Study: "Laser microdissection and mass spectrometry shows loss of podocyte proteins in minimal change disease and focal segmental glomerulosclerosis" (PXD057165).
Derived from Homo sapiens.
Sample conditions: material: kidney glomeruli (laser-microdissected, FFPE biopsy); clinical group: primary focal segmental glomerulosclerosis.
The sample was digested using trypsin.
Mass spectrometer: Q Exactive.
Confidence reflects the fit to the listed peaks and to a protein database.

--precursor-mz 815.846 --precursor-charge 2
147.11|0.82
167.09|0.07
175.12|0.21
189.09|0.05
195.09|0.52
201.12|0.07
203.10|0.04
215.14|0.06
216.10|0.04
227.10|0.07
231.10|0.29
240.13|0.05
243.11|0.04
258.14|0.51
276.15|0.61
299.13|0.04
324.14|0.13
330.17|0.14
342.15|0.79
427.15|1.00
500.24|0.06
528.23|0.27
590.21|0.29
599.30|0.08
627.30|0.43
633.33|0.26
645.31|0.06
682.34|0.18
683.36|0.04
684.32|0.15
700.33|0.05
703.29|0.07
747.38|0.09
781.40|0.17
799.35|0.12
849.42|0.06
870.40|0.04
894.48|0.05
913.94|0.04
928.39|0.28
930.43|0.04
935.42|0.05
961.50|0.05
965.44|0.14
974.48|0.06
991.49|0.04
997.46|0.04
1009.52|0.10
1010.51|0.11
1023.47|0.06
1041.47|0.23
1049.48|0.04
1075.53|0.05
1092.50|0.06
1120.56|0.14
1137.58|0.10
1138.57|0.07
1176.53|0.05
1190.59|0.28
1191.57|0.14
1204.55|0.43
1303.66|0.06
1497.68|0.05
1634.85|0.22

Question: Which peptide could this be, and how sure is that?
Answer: GHFWVGDELYC[Trioxidation]EK
Estimated probability: 0.90

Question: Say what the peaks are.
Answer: 427.15 = y3, 147.11 = y1, 342.15 = b3, 276.15 = y2, 195.09 = b2, 258.14 = y2-18, 627.30 = b5, 1204.55 = b10, 590.21 = y4, 928.39 = b8, 528.23 = b4, 1041.47 = b9, 684.32 = b6, 324.14 = b3-18, 799.35 = b7, 599.30 = a5, 167.09 = a2, 703.29 = y5, 1023.47 = b9-18, 500.24 = a4

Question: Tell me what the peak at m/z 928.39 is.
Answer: The annotation at m/z 928.39 is b8, which stands for the first 8 residues (GHFWVGDE), charge 1+.